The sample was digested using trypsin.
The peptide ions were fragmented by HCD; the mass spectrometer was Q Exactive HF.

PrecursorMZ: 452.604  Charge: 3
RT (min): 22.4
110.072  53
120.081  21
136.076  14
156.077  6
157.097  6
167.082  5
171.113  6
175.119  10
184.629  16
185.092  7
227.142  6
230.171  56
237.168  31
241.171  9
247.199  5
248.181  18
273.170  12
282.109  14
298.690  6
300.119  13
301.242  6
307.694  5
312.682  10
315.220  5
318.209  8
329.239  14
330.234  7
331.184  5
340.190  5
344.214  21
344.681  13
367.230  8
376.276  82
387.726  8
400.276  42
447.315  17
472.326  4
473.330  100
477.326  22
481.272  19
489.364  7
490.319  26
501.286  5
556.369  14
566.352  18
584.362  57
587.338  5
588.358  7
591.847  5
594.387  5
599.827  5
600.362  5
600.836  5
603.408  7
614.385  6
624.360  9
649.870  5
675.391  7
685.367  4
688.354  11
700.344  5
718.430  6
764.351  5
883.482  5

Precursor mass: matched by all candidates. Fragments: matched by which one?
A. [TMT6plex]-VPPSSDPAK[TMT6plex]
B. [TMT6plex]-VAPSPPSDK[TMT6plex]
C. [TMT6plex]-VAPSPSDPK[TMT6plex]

The answer is [TMT6plex]-VAPSPSDPK[TMT6plex], option C.

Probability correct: 0.99
Fragment matches:
376.276  y1
473.330  y2
237.168  y2 2+
588.358  y3
675.391  y4
329.239  b1
400.276  b2
584.362  b4
883.482  b7
566.352  b4-H2O
301.242  a1
556.369  a4
282.109  internal-PSD-H2O
300.119  internal-PSD
230.171  whole tag